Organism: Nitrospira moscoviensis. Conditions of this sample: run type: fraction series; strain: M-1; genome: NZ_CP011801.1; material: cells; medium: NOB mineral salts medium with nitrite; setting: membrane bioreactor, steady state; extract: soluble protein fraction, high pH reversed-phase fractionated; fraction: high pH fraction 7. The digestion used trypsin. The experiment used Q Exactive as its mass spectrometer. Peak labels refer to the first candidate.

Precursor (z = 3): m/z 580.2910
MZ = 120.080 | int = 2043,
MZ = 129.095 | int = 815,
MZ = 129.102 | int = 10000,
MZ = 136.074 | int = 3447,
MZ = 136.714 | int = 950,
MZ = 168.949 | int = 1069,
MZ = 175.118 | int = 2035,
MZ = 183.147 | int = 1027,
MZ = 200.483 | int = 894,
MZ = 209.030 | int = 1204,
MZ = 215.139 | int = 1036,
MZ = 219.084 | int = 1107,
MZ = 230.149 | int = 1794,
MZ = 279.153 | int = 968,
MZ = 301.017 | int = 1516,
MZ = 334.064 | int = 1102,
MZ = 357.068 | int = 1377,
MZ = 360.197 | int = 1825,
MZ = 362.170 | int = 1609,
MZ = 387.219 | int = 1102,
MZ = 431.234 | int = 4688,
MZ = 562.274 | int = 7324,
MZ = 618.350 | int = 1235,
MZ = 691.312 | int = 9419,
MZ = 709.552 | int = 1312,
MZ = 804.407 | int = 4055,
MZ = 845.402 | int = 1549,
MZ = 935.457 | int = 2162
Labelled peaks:
  136.074 immonium Y
  175.118 y_1
  230.149 b_2
  360.197 y_3
  362.170 PTY internal
  431.234 y_4
  562.274 y_5
  691.312 y_6
  804.407 y_7
  935.457 b_9
Candidate: TKPTYVGGMLEMANAR
Certainty: good, 90%
Modified residues: none; Molecular formula: C74H123N21O23S2; Theoretical neutral mass: 1737.8542 Da; Matched intensity: 56%; Bond coverage: 7 of 15; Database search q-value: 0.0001; Protein match: Tetracenomycin polyketide synthesis 8-O-methyl transferase TcmO (tcmO, A0A0K2GC41); Position in protein: 90-105; Protein's organism: Nitrospira moscoviensis; Precursor neutral mass: 1737.851 Da